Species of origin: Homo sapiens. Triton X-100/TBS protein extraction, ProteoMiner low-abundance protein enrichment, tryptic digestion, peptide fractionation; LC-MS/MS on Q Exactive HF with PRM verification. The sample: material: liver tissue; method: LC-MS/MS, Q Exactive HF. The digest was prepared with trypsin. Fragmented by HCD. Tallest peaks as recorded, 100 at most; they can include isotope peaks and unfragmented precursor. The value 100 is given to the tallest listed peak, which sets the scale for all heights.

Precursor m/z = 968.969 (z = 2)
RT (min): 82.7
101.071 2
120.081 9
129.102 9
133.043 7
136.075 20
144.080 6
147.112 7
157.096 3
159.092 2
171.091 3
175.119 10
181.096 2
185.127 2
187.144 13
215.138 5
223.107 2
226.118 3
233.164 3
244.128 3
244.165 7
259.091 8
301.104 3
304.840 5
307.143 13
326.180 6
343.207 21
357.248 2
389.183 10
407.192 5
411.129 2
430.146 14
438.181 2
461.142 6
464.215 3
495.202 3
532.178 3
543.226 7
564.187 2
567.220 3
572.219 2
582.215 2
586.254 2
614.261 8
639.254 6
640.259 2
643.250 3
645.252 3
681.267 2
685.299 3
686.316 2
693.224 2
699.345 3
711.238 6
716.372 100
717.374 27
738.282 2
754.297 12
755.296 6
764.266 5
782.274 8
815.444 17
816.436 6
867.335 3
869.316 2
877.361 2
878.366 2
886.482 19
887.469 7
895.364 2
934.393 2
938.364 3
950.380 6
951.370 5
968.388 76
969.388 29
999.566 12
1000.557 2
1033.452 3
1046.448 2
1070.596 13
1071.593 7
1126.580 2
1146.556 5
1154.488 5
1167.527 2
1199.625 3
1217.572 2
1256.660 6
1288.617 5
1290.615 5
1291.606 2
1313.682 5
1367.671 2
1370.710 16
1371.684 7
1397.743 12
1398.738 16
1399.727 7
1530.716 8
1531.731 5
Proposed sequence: (carb)-LSYC(cam)GGGEALAVPFEPAR [99%]
Modifications: carbamylation on the N-terminus and carbamidomethylation on C4
Elemental formula: C85H129N23O27S
Share of listed intensity explained: 47%
Bonds covered: 14 of 17
Species: Homo sapiens
Stretches of unproven order: P13-E15, P16-A17
Fragment ions: immonium F at 120.081; a1 at 129.102; immonium C(cam) at 133.043; immonium Y at 136.075; b1 at 157.096; y1 at 175.119; internal AL at 185.127; b2-H2O at 226.118; b2 at 244.128; y3-NH3 at 326.180; y3 at 343.207; b3-H2O at 389.183; b3 at 407.192; internal SYC(cam) at 411.129; b4 at 567.220; b6 at 681.267; y6-NH3 at 699.345; y6 at 716.372; y6 M+1 at 717.374; b7 at 738.282; y7 at 815.444; b8 at 867.335; y8 at 886.482; b9 at 938.364; y9 at 999.566; b10-H2O at 1033.452; y10 at 1070.596; y10 M+1 at 1071.593; y11 at 1199.625; y12 at 1256.660; y13 at 1313.682; y14 at 1370.710; y15 at 1530.716; y15 M+1 at 1531.731